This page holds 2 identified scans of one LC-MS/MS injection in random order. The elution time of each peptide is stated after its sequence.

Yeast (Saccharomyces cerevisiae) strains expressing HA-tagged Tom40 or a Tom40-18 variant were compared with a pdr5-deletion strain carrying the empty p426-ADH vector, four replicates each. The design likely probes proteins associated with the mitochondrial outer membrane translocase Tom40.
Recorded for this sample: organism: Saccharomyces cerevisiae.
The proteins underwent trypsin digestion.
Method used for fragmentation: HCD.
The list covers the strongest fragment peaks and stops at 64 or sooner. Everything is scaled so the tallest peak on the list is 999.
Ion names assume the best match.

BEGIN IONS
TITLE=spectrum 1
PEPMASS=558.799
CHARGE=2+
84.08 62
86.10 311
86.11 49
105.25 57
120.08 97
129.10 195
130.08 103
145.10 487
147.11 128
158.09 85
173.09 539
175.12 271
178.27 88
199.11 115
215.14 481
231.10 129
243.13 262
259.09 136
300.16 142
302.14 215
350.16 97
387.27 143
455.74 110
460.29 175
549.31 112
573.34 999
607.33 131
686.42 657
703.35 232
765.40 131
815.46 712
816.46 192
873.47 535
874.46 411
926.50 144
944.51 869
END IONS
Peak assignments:
mz,ion
175.12,y1
387.27,y3
573.34,y5
686.42,y6
815.46,y7
944.51,y8
173.09,b2
302.14,b3
158.09,y1-NH3
926.50,y8-H2O
145.10,a2
215.14,int. EL-CO
231.10,int. EE-CO
243.13,int. EL
259.09,int. EE
300.16,int. ELG
86.10,immonium L/I
Best match: TAEELGELVR
Confidence: firm, 99%
Also possible: -
Recorded at 78.1 min

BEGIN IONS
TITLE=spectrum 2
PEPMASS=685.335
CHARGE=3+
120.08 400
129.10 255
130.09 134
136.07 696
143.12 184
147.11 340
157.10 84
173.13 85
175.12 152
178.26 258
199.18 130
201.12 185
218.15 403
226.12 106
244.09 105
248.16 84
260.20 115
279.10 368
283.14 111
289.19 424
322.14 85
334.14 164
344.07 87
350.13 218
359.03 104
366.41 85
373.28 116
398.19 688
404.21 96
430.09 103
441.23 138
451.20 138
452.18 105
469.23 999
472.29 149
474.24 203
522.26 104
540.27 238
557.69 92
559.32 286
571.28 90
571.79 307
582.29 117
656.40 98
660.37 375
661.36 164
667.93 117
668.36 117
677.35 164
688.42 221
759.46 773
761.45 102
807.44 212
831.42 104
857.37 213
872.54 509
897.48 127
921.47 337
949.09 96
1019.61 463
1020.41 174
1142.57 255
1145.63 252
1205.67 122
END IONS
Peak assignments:
mz,ion
175.12,y1
472.29,y4
559.32,y5
660.37,y6
807.44,y7
404.21,y7^2+
921.47,y8
857.37,b7
1020.41,b8
120.08,immonium F
136.07,immonium Y
Best match: SDKYSEFYINFTSSLPR
Confidence: firm, 99%
Also possible: -
Recorded at 100.8 min